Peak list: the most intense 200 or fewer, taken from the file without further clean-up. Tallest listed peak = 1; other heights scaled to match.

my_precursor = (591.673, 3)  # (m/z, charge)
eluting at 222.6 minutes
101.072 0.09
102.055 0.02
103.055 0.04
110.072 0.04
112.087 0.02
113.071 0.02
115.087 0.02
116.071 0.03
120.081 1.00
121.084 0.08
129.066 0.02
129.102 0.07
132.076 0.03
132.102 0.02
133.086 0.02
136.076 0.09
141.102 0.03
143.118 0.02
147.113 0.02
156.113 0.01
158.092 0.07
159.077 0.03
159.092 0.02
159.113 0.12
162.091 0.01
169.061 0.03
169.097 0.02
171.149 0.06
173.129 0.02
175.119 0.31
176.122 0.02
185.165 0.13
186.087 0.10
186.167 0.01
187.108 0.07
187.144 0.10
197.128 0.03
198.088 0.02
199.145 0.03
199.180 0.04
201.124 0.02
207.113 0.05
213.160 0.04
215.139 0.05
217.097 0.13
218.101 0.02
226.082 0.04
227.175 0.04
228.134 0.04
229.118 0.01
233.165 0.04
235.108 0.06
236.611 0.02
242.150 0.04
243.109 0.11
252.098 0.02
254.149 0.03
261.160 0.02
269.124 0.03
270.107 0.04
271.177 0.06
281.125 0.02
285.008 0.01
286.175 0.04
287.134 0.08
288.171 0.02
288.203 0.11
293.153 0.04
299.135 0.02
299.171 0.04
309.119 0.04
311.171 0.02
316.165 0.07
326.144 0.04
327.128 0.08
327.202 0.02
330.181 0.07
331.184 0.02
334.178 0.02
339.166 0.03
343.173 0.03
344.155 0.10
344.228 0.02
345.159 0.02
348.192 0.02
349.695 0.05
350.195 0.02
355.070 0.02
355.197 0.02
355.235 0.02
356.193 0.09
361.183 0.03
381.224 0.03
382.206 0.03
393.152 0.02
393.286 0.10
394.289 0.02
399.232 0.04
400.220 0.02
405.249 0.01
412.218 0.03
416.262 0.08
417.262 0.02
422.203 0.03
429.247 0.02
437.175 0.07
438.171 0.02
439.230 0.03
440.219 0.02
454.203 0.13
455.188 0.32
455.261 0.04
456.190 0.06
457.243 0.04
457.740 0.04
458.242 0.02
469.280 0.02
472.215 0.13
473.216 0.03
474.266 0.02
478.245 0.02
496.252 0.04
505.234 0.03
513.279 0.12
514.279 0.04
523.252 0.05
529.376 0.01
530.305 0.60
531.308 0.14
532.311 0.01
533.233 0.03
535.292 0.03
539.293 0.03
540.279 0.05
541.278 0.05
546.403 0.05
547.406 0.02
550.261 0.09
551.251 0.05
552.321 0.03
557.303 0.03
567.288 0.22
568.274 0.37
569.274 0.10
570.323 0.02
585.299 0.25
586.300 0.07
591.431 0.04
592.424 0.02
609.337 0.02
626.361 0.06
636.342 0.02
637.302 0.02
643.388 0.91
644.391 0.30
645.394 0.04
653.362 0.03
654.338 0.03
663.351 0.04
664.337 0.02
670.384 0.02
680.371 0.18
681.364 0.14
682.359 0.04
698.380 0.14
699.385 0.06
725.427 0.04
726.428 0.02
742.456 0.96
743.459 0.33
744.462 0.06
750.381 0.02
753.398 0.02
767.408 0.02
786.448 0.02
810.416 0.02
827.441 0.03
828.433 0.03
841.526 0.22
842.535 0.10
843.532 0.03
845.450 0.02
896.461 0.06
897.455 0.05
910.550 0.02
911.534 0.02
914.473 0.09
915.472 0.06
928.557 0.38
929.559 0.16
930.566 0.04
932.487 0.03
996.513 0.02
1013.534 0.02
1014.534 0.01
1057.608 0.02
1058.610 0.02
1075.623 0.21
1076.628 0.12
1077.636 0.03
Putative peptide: QGTGQLLFSVVINQLR
Confidence: 0.99
Modified residues: none
Chemical formula: C79H133N23O23
Calculated mass: 1771.9945 Da
Explained intensity: 79%
Precursor neutral mass: 1771.997 Da
Order not shown by the fragments: Q1-G2
Peak identities: 175.119 y1; 288.203 y2; 416.262 y3; 530.305 y4; 643.388 y5; 742.456 y6; 841.526 y7; 928.557 y8; 1075.623 y9; 186.087 b2; 287.134 b3; 344.155 b4; 472.215 b5; 585.299 b6; 698.380 b7; 845.450 b8; 932.487 b9; 271.177 y2-NH3; 399.232 y3-NH3; 513.279 y4-NH3; 626.361 y5-NH3; 725.427 y6-NH3; 910.550 y8-H2O; 911.534 y8-NH3; 1057.608 y9-H2O; 169.061 b2-NH3; 269.124 b3-H2O; 270.107 b3-NH3; 326.144 b4-H2O; 327.128 b4-NH3; 454.203 b5-H2O; 455.188 b5-NH3; 567.288 b6-H2O; 568.274 b6-NH3; 680.371 b7-H2O; 827.441 b8-H2O; 914.473 b9-H2O; 1013.534 b10-H2O; 101.072 a1; 158.092 a2; 557.303 a6; 670.384 a7; 159.077 GT internal; 159.113 SV-CO internal; 169.097 SV-H2O internal; 171.149 VV-CO internal; 185.165 VI-CO internal; 187.108 SV internal; 199.145 VV internal; 199.180 LL-CO internal; 207.113 FS-CO internal; 213.160 VI internal; 217.097 FS-H2O internal; 227.175 LL internal; 228.134 IN internal; 233.165 LF-CO internal; 235.108 FS internal; 242.150 QL internal; 243.109 NQ internal; 261.160 LF internal; 286.175 SVV internal; 299.171 GQL internal; 316.165 FSV-H2O internal; 327.202 VIN internal; 330.181 LFS-H2O internal; 334.178 FSV internal; 348.192 LFS internal; 355.235 QLL internal; 356.193 INQ internal; 400.220 TGQL internal; 455.261 VINQ internal; 469.280 INQL internal; 112.087 imm(R-NH3); 120.081 imm(F); 121.084 imm(F) 13C; 176.122 y1 13C; 186.167 VI-CO internal 13C; 218.101 FS-H2O internal 13C; 331.184 LFS-H2O internal 13C; 345.159 b4 13C; 417.262 y3 13C; 456.190 b5-NH3 13C; 473.216 b5 13C; 514.279 y4-NH3 13C; 531.308 y4 13C; 532.311 y4 13C2; 569.274 b6-NH3 13C; 586.300 b6 13C; 644.391 y5 13C; 645.394 y5 13C2; 699.385 b7 13C; 726.428 y6-NH3 13C; 743.459 y6 13C; 744.462 y6 13C2; 842.535 y7 13C; 843.532 y7 13C2; 915.472 b9-H2O 13C; 929.559 y8 13C; 930.566 y8 13C2; 1014.534 b10-H2O 13C; 1058.610 y9-H2O 13C; 1076.628 y9 13C; 1077.636 y9 13C2

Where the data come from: Origin (species): Homo sapiens. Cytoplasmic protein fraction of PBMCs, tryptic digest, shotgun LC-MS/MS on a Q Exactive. Fragmentation by HCD.